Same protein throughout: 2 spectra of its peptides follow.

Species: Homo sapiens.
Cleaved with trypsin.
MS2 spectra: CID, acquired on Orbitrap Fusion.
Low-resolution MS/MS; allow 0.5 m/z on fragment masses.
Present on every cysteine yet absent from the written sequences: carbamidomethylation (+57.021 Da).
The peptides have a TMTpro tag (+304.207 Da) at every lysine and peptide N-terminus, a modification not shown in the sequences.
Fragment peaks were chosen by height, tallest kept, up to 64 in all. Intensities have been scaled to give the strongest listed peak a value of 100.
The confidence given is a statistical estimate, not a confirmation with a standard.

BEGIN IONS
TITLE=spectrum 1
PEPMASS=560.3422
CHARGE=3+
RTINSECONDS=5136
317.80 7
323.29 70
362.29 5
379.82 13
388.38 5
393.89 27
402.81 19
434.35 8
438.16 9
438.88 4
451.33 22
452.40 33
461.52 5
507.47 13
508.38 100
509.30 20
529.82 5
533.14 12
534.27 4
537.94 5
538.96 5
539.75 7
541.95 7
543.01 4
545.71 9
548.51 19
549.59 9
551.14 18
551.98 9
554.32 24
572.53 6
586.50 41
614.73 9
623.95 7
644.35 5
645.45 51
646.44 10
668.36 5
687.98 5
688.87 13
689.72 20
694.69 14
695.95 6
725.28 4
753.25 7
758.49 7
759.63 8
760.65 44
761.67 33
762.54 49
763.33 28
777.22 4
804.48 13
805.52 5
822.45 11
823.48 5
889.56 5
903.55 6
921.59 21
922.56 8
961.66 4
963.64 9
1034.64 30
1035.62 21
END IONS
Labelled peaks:
y1+ +K	451.33
y2+ +G	508.38
y3+ +H	645.45
y3++	323.29
y4+ +L	758.49
y4++	379.82
b5+	822.45
b6+ +V	921.59
b6++	461.52
b7+ +L	1034.64
b8++ +H	586.50
b5-H2O+	804.48
b5-H2O++	402.81
b6-H2O+	903.55
b6-H2O++	452.40
b1+ or y1-NH3+	434.35
precursor-H2O+++	554.32
y2+ 13C	509.30
y3+ 13C	646.44
b5-H2O+ 13C	805.52
b5+ 13C	823.48
b6+ 13C	922.56
b7+ 13C	1035.62
Candidate: EVTSTVLHGK (99%)

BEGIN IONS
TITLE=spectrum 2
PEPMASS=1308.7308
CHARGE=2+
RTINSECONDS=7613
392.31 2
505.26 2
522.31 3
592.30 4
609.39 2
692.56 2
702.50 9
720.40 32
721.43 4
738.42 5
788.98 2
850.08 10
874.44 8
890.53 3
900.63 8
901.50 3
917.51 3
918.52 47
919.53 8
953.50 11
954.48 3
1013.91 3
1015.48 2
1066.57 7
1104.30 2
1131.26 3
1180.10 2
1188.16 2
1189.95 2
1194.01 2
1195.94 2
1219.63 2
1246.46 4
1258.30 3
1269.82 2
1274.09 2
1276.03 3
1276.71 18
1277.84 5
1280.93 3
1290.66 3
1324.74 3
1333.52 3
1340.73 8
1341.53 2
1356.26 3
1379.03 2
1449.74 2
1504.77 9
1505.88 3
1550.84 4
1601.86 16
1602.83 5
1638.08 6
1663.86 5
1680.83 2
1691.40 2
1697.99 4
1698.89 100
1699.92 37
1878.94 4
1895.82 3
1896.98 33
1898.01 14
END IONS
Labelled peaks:
y2+ +AK	522.31
y4+ +SE	738.42
y6+ +SQ	953.50
y7+ +L	1066.57
y9+ +PI	1276.71
y11+ +PM	1504.77
y12+ +P	1601.86
y13+ +P	1698.89
y13++	850.08
y15+ +PT	1896.98
b1+ +S	392.31
b3+ +LS	592.30
b4+ +Q	720.40
b6+ +PT	918.52
b7+ +P	1015.48
b10+ +PPM	1340.73
b12+ +PI	1550.84
b13+ +L	1663.86
y13-H2O+	1680.83
b4-H2O+	702.50
a6+	890.53
b6+ 13C	919.53
y6+ 13C	954.48
y9+ 13C	1277.84
b10+ 13C	1341.53
y11+ 13C	1505.88
y12+ 13C	1602.83
y13+ 13C	1699.92
y15+ 13C	1898.01
Candidate: SLSQPTPPPMPILSQSEAK (99%)

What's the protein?
Microtubule-actin cross-linking factor 1, isoforms 6/7 (MACF1, O94854).